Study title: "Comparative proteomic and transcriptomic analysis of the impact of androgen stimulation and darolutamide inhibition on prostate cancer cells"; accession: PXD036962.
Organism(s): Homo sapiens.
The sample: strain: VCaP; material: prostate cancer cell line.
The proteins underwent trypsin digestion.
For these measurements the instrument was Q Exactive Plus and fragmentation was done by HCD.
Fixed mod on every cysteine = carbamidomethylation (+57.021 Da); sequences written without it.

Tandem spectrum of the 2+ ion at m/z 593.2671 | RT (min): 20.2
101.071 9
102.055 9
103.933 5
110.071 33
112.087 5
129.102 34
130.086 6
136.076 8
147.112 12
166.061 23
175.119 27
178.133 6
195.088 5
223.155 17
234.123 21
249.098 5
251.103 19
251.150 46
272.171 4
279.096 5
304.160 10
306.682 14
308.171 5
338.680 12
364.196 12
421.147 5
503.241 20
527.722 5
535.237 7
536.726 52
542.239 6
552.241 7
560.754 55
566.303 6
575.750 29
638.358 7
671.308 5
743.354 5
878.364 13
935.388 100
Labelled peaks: 175.119 y1 +R | 304.160 y2 +E | 878.364 y7 | 935.388 y8 +G | 536.726 y9^2+ +H | 251.150 b2 +LH | 308.171 b3 +G | 527.722 y9-H2O^2+ | 223.155 a2 | 195.088 int HG | 101.071 immonium Q | 102.055 immonium E | 110.071 immonium H | 112.087 immonium R-NH3
Best hit: LHGGMEQEER [highly likely, 90%]
Modifications: none
Formula: C47H76N16O18S
Precursor error: -4.0 ppm
Bond coverage: 5 of 9
Protein match: ATP-dependent DNA helicase DDX31 (DDX31, Q9H8H2)
Protein positions: 558-567